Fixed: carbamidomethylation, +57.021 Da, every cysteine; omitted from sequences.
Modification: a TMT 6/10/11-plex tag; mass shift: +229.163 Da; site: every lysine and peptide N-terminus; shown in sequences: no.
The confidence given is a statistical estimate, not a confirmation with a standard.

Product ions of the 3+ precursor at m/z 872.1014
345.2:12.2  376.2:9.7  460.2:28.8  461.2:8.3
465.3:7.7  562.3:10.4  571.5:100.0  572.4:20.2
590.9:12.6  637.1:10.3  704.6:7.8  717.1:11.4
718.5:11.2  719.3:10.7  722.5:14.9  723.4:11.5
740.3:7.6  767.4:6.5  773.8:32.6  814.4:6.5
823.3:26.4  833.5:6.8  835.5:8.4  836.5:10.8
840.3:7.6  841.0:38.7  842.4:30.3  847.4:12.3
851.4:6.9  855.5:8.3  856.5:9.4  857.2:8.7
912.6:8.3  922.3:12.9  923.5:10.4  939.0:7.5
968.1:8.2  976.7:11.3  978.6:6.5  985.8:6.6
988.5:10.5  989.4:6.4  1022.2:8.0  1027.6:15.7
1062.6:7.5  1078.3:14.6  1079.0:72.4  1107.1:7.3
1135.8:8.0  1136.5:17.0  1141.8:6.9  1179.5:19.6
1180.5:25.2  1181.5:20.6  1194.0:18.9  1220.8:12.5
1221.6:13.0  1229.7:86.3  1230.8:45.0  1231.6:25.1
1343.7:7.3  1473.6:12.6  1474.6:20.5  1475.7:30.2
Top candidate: DDISLRPDMYPCSLCWK
Match confidence: 0.99
Mods: only the fixed ones; Molecular formula: C109[13C]8H182N26[15N]2O33S3; Monoisotopic mass: 2613.2795 Da; Mass error: +1.1 ppm; Bonds covered: 12 of 16; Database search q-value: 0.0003
Fragment ions:
y1: 376.2
y2: 562.3
y3: 722.5
y4: 835.5
y5: 922.3
y7: 1179.5
y9: 1473.6
y15++: 1078.3
y16++: 1135.8
b1: 345.2
b2: 460.2
b6++: 465.3
b8: 1141.8
b8++: 571.5
b9++: 637.1
b10++: 718.5
b11++: 767.4
b12++: 847.4
y12-H2O++ or b6-NH3: 912.6
b2 isotope: 461.2

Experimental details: The sample was sourced from Homo sapiens. Recorded for this sample: run type: fraction series; strain: Jurkat; material: cells; health: T-cell acute lymphoblastic leukemia cell line; time: 4 hours; tmt channels: vehicle (DMSO) x3, ALV1 1 µM, ALV2 1 µM; fraction: 5. Proteins were subjected to digestion with trypsin. Which instrument and fragmentation? Orbitrap Fusion Lumos and CID. Fragment tolerance: 0.5 m/z.